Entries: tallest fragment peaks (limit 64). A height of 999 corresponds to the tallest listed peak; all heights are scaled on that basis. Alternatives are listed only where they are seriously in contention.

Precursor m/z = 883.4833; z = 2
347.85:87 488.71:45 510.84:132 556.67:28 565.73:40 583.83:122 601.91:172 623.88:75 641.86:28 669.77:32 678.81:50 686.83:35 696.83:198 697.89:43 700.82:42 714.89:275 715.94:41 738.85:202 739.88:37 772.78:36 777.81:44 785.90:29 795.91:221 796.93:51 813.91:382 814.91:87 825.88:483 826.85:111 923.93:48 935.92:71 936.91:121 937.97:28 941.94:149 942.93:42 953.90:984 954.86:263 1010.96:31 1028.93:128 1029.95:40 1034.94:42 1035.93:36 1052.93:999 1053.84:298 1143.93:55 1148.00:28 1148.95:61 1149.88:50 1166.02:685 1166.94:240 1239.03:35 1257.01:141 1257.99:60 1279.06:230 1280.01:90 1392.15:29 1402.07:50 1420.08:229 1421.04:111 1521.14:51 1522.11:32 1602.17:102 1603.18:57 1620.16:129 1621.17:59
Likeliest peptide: ATSDLLLVQSDLYTVK
Reliability: 99%
Other possibilities: none
Mods: none; Molecular formula: C79H132N18O27; Theoretical neutral mass: 1764.9509 Da; Mass error: +0.6 ppm; Matched intensity: 90%; Backbone bonds with an ion: 12 of 15; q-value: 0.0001; Observed mass: 1764.952 Da; Residues whose order the peaks leave open: A1-D4
Ion assignments:
347.85 87 ?
488.71 45 b5
510.84 132 ?
556.67 28 ?
565.73 40 ?
583.83 122 y10++
601.91 172 ?
623.88 75 ?
641.86 28 ?
669.77 32 ?
678.81 50 ?
686.83 35 a7
696.83 198 b7-H2O or y12++
697.89 43 ?
700.82 42 ?
714.89 275 b7
715.94 41 b7 M+1
738.85 202 y6
739.88 37 y6 M+1
772.78 36 ?
777.81 44 ?
785.90 29 a8
795.91 221 b8-H2O
796.93 51 b8-H2O M+1
813.91 382 b8
814.91 87 b8 M+1
825.88 483 y7
826.85 111 y7 M+1
923.93 48 b9-H2O
935.92 71 y8-H2O
936.91 121 y8-NH3
937.97 28 y8-NH3 M+1
941.94 149 b9
942.93 42 b9 M+1
953.90 984 y8
954.86 263 y8 M+1
1010.96 31 b10-H2O
1028.93 128 b10
1029.95 40 b10 M+1
1034.94 42 y9-H2O
1035.93 36 ?
1052.93 999 y9
1053.84 298 y9 M+1
1143.93 55 b11
1148.00 28 y10-H2O
1148.95 61 y10-NH3
1149.88 50 y10-NH3 M+1
1166.02 685 y10
1166.94 240 y10 M+1
1239.03 35 b12-H2O
1257.01 141 b12
1257.99 60 b12 M+1
1279.06 230 y11
1280.01 90 y11 M+1
1392.15 29 y12
1402.07 50 b13-H2O
1420.08 229 b13
1421.04 111 b13 M+1
1521.14 51 b14
1522.11 32 b14 M+1
1602.17 102 b15-H2O
1603.18 57 ?
1620.16 129 b15
1621.17 59 b15 M+1

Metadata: Material from Selaginella moellendorffii was analysed. For digestion, trypsin was used. The instrument in this experiment was Orbitrap Fusion Lumos. The fragment scans are low resolution (about ±0.5 m/z).